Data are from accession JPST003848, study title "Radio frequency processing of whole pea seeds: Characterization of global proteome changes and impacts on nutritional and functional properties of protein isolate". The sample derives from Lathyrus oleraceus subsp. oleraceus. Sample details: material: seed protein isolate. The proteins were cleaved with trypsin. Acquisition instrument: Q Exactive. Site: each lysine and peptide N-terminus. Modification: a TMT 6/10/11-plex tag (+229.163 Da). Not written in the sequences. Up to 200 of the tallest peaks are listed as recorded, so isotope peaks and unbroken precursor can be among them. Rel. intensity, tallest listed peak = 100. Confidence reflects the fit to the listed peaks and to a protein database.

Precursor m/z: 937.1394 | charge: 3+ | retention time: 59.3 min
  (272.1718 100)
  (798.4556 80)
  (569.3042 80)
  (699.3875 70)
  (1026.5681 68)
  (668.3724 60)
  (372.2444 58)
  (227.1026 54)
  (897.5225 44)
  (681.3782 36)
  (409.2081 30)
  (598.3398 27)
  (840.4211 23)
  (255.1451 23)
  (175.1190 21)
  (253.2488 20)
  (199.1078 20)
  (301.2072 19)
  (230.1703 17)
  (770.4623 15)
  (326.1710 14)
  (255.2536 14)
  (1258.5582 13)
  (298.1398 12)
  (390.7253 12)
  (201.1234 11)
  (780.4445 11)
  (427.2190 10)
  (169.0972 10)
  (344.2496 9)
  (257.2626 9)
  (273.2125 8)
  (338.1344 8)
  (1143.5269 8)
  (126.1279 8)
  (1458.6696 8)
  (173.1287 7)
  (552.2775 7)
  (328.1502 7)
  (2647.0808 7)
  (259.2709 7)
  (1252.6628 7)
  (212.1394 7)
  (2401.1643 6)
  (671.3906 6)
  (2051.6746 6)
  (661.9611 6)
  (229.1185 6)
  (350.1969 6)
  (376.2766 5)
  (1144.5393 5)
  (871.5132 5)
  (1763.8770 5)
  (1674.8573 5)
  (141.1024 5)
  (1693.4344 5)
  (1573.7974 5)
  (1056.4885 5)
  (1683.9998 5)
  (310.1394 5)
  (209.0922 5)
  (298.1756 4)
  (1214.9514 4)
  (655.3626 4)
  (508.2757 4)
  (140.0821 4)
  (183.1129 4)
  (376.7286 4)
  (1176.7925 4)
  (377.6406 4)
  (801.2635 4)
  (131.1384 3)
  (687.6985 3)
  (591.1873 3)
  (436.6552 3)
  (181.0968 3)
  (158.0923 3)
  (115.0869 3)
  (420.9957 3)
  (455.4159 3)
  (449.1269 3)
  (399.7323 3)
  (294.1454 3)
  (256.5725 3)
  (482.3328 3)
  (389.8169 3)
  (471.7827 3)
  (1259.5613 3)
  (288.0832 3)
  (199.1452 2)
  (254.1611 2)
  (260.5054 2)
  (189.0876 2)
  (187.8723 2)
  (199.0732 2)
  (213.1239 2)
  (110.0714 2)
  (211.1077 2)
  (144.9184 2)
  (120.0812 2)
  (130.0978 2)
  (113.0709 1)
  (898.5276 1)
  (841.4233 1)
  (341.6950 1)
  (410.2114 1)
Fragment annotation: 126.1279 [reporter]; 131.1384 [reporter]; 141.1024 [int. AP-CO]; 158.0923 [y(1)-NH3]; 169.0972 [int. AP]; 173.1287 [int. TV-CO]; 175.1190 [y(1)]; 183.1129 [int. TV-H2O]; 189.0876 [int. ST]; 199.1078 [int. PE-CO]; 199.1452 [int. VV]; 201.1234 [int. TV]; 209.0922 [int. PE-H2O]; 211.1077 [int. VE-H2O]; 227.1026 [int. PE]; 229.1185 [int. VE]; 230.1703 [cleaved tag]; 254.1611 [y(2)-H2O]; 255.1451 [y(2)-NH3]; 272.1718 [y(2)]; 273.2125 [a(1)]; 288.0832 [int. N[Deamidated]GD]; 298.1398 [int. APE]; 301.2072 [b(1)]; 310.1394 [int. PET-H2O]; 326.1710 [int. VEP]; 328.1502 [int. PET]; 344.2496 [a(2)]; 372.2444 [b(2)]; 427.2190 [int. PETV]; 552.2775 [y(5)-NH3]; 569.3042 [y(5)]; 598.3398 [b(4)]; 668.3724 [y(6)]; 671.3906 [a(5)]; 681.3782 [b(5)-H2O]; 699.3875 [b(5)]; 770.4623 [a(6)]; 780.4445 [b(6)-H2O]; 798.4556 [b(6)]; 840.4211 [y(8)]; 841.4233 [y(8) iso1]; 897.5225 [b(7)]; 898.5276 [b(7) iso1]; 1026.5681 [b(8)]; 1056.4885 [y(10)]; 1143.5269 [y(11)]; 1144.5393 [y(11) iso1]; 1252.6628 [b(10)]; 1258.5582 [y(12)]; 1259.5613 [y(12) iso1]; 1458.6696 [y(14)]
Proposed peptides:
#1 AAPETVVEPEVTVDSTN[Deamidated]GDVPAEPR, probability 98%
Modified residues: deamidation on N17
Formula: C117[13C]4H194N29[15N]O46
Theoretical neutral mass: 2808.3868 Da
Cleavages seen: 17 of 24
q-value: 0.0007
Observed mass: 2808.396 Da